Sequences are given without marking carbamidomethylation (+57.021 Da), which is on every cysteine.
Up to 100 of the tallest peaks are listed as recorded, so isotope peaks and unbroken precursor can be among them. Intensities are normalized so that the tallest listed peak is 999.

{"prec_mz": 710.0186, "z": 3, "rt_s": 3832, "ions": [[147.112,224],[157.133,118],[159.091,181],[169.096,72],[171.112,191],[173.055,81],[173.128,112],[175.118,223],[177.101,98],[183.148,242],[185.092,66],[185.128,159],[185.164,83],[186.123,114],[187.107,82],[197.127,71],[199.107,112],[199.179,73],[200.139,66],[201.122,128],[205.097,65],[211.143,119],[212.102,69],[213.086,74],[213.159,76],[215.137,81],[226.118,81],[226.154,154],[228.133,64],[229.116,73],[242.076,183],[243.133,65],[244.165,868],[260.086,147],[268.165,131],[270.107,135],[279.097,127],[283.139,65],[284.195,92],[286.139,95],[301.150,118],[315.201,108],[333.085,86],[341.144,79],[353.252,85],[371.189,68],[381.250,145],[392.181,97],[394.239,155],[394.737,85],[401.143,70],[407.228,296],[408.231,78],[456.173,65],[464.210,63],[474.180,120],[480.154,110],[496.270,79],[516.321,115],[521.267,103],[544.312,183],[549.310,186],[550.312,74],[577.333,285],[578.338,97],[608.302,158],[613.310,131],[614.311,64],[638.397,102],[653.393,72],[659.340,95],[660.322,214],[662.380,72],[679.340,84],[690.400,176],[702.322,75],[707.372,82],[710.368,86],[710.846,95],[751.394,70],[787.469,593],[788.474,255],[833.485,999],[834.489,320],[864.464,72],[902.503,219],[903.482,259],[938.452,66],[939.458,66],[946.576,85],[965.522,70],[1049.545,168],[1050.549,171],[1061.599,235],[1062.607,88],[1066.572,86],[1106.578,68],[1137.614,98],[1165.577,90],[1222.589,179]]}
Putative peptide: GKDYILGDCGFDPIGLYPK
Match probability: 0.99
Close rivals: none found
Modified residues: only the fixed ones | Molecular formula: C98H146N22O29S | Calculated mass: 2127.0347 Da | Error: -0.3 ppm | Share of listed intensity explained: 34% | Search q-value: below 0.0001 | Source protein: Protein fucoxanthin chlorophyll a/c protein (Lhcr8, B7FQS0) | Species: Phaeodactylum tricornutum | Residues the ladder does not order: G1-K2, I5-C9, G10-F11, P13-I14, G15-L16
Peak annotations: 147.112 -> y1, 169.096 -> b2-NH3, 186.123 -> b2, 226.154 -> y2-H2O, 244.165 -> y2, 268.165 -> int(PIG), 283.139 -> b3-H2O, 284.195 -> int(ILG), 286.139 -> int(LGD), 301.150 -> b3, 333.085 -> int(GDC), 381.250 -> int(PIGL), 392.181 -> int(DYI), 394.239 -> y7^2+, 394.737 -> y7^2+ isotope, 407.228 -> y3, 408.231 -> y3 isotope, 464.210 -> b4, 480.154 -> int(DCGF), 544.312 -> int(PIGLY), 577.333 -> y5, 578.338 -> y5 isotope, 787.469 -> y7, 788.474 -> y7 isotope, 902.503 -> y8, 1106.578 -> y10
Probable co-eluting peptide: DGSVDIPVSLVYR, 2+, precursor 710.38. Ions: 173.055 -> b2, 175.118 -> y1, 260.086 -> b3, 474.180 -> b5, 833.485 -> y7, 1061.599 -> y9

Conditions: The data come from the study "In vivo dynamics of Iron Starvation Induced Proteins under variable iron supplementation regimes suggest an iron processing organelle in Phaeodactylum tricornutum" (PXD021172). Species of origin: Phaeodactylum tricornutum. Conditions of this sample: material: cells. Digestion of the proteins employed trypsin. The spectra were recorded on Q Exactive Plus.